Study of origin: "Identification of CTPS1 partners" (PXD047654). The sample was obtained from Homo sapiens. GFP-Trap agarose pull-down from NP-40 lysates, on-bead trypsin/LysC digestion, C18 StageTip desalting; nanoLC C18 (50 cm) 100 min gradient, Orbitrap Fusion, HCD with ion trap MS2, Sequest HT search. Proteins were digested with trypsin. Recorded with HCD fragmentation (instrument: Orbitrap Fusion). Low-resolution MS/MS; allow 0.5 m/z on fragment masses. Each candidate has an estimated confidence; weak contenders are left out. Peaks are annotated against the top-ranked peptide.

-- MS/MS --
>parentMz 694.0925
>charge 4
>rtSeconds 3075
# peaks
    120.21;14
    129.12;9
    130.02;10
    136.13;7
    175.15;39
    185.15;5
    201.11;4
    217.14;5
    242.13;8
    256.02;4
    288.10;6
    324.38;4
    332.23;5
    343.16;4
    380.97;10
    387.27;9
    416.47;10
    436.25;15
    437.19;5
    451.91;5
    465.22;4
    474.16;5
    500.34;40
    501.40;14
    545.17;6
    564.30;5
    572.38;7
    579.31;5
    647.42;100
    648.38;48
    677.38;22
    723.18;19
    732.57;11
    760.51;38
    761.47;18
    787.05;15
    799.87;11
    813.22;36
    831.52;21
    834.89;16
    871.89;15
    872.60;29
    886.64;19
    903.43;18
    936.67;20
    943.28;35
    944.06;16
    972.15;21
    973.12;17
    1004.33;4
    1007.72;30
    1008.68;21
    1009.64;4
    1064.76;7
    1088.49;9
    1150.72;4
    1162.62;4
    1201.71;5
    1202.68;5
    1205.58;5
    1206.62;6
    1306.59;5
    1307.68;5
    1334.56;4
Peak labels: y3 332.23 | y5 903.43 | y9 1334.56 | y11^2 787.05 | y13^2 871.89 | y14^2 936.67 | y15^2 972.15 | y16^2 1007.72 | b3 387.27 | b4 500.34 | b5 647.42 | b5^2 324.38 | b6 760.51 | b6^2 380.97 | b7 831.52 | b7^2 416.47 | b8^2 451.91 | b10 1088.49 | b11 1201.71 | b15^2 813.22 | b16^2 886.64 | a6 732.57 | a1 or y1-H2O 129.12 | F immonium 120.21 | Y immonium 136.13 | b4+i 501.40 | b5+i 648.38 | b6+i 761.47
Proposed sequence: RTELFIAAEGIHTGQFVYC[Glutathione]GKK - 0.90
Modifications: glutathionylation on C19
Matched intensity: 60%
Cleavages seen: 14 of 21
From protein: Large ribosomal subunit protein uL2 (RPL8, P62917)
Residues: 72-93
Protein's organism: Homo sapiens
Measured neutral mass: 2772.341 Da
Residues the ladder does not order: R1-E3, H12-T13, G14-Q15, Y18-C19, G20-K22